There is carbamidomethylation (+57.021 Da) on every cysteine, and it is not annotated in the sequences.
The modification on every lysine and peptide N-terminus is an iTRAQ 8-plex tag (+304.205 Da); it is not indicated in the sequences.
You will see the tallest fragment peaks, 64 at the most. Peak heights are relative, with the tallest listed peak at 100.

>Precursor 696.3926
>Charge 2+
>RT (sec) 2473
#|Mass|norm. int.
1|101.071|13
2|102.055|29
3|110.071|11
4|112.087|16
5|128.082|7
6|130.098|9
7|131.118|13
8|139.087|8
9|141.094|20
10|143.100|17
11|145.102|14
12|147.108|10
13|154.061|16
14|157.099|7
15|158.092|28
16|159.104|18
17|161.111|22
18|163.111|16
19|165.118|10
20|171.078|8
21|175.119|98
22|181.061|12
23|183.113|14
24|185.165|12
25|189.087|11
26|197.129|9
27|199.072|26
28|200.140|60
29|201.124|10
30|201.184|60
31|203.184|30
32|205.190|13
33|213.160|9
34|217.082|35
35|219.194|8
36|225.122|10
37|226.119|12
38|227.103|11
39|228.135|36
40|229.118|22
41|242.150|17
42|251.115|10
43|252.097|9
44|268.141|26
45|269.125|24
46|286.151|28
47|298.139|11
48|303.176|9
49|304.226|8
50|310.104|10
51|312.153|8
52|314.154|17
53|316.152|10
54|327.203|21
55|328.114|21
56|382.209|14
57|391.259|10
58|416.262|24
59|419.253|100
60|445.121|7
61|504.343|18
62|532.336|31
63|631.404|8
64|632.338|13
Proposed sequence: NLVESELQR, probability 99%
Modifications: only the fixed ones | Formula: C52[13C]7H102N17[15N]O20 | Error: -1.2 ppm | Share of listed intensity explained: 36% | Precursor neutral mass: 1390.771 Da
Matched peaks: 101.071 is Q immonium, 102.055 is E immonium, 112.087 is R-NH3 immonium, 158.092 is y1-NH3+, 175.119 is y1+, 286.151 is y2-NH3+, 298.139 is internal-VES-H2O, 303.176 is y2+, 316.152 is internal-VES, 391.259 is a1+, 416.262 is y3+, 419.253 is b1+, 504.343 is a2+, 532.336 is b2+, 631.404 is b3+, 632.338 is y5+

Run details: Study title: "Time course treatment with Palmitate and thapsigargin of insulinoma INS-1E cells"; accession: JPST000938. Species: Rattus rattus. Sample conditions: material: INS-1E insulinoma cells; strain: INS-1E. Proteolysis: trypsin. Instrument: LTQ Orbitrap Velos; fragmentation: HCD.